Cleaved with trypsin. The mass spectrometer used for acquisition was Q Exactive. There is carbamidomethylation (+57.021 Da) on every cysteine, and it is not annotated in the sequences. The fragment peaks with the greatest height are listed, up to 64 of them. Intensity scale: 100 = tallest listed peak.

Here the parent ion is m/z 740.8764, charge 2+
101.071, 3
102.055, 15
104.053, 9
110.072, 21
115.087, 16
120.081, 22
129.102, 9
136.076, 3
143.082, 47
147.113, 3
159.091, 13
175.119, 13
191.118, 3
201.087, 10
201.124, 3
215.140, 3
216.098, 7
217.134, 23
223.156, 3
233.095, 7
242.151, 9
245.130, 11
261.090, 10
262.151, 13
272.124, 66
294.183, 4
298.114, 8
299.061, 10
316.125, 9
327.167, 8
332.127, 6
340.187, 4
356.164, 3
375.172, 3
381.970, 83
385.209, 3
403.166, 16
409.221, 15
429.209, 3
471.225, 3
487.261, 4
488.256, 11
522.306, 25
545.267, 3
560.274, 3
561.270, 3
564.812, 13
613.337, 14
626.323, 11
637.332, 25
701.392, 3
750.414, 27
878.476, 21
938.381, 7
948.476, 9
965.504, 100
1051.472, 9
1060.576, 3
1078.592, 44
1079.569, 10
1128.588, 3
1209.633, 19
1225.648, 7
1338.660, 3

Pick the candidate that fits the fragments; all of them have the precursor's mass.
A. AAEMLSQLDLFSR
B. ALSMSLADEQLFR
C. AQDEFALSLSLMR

A
How many b and y ions does each candidate match? 14 for A, 1 for B and 1 for C.

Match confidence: very strong, 99%
Peak assignments: 101.071 -> imm Q, 102.055 -> imm E, 104.053 -> imm M, 115.087 -> a2, 120.081 -> imm F, 143.082 -> b2, 175.119 -> y1, 201.087 -> internal AE, 201.124 -> internal LS, 216.098 -> internal SQ, 233.095 -> internal EM-CO, 242.151 -> internal QL, 261.090 -> internal EM, 262.151 -> y2, 272.124 -> b3, 332.127 -> internal AEM, 375.172 -> a4, 403.166 -> b4, 409.221 -> y3, 522.306 -> y4, 637.332 -> y5, 750.414 -> y6, 878.476 -> y7, 948.476 -> y8-NH3, 965.504 -> y8, 1060.576 -> y9-H2O, 1078.592 -> y9, 1209.633 -> y10, 1338.660 -> y11